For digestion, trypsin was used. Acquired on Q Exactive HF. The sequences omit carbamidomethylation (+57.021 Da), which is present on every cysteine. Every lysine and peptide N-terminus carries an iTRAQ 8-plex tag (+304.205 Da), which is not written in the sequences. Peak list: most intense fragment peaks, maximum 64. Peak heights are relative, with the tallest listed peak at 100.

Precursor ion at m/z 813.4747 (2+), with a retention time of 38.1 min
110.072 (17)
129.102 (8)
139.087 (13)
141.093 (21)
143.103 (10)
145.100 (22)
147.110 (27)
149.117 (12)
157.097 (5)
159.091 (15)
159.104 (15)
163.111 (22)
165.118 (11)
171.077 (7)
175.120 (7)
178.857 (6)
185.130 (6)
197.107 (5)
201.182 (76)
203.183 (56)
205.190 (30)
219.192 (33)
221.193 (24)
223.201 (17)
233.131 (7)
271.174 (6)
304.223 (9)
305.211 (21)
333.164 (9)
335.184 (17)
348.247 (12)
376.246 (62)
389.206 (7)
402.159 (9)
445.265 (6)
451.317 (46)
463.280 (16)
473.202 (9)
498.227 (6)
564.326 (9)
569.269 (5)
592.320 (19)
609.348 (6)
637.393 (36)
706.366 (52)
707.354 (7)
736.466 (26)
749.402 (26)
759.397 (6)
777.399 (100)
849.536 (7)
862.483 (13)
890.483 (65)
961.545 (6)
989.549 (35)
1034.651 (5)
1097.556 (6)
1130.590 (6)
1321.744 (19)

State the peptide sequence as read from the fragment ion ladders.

The precursor ion (m/z 813.4747, charge 2+) has a neutral mass of 1624.935 Da.

y ladder (C-terminus first), start = water + proton (19.018):
y1 451.317: +432.299 = K(+304.21)
y2 637.393: +186.076 = W
y3 736.466: +99.073 = V
y4 849.536: +113.070 = L/I
Spacing between the final y ion and MH+: 776.41 = a gap, not read here

b ladder, read from the N-terminal end, beginning with a proton (1.007):
b1 376.246: +375.239 = A with the terminal +304.21
b2 463.280: +87.034 = S
b3 592.320: +129.040 = E
b4 706.366: +114.046 = N
b5 777.399: +71.033 = A
b6 890.483: +113.084 = L/I
b7 989.549: +99.066 = V
Final b -> MH+ less water: 618.38 = a gap, perhaps K(+304.21) + W

Matched peptide: ASENAIVWK. Calculated mass: 1624.940 Da. Telling L from I takes more than these masses.

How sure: 99%
Ions assigned: b5 (777.40), b6 (890.48), b1 (376.25), b4 (706.37), y1 (451.32), y2 (637.39), b7 (989.55), a5 (749.40), y3 (736.47), cleaved tag (305.21), b3 (592.32), b2 (463.28), imm(W) (159.09), a6 (862.48), a1 (348.25), a3 (564.33), internal-SENA (402.16), y4 (849.54), b2-H2O (445.27), b5-H2O (759.40)